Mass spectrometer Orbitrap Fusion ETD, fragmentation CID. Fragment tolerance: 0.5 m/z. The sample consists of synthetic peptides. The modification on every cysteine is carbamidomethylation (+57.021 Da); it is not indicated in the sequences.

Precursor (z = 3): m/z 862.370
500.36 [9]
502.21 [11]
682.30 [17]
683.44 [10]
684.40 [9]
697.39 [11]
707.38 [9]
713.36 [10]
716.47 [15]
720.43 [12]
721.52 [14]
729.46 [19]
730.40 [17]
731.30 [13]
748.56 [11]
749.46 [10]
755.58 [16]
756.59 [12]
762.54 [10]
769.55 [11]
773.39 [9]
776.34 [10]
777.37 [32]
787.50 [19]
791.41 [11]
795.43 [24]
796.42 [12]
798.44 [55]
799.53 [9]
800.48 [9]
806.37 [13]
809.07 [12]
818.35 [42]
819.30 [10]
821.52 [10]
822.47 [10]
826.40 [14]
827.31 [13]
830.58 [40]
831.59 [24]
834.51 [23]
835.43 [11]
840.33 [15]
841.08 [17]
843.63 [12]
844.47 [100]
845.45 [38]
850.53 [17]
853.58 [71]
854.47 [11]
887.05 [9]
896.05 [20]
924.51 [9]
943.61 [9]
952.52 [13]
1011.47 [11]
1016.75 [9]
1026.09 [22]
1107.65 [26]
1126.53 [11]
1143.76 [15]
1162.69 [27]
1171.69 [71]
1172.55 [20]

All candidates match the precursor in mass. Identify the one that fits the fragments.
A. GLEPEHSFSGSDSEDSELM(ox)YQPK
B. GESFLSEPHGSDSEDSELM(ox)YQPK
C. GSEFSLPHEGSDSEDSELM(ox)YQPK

GLEPEHSFSGSDSEDSELM(ox)YQPK, option A. Looking at matched b and y ions, we get 16 for A, 14 for B and 14 for C.

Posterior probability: 99%
Matched peaks:
682.30 → y5
729.46 → y12²⁺
777.37 → y6-H2O
795.43 → y6
796.42 → y6 iso1
896.05 → b17²⁺
924.51 → y7
952.52 → b18²⁺
1011.47 → y8
1026.09 → b19²⁺
1107.65 → b20²⁺
1126.53 → y9
1143.76 → y20²⁺
1171.69 → b21²⁺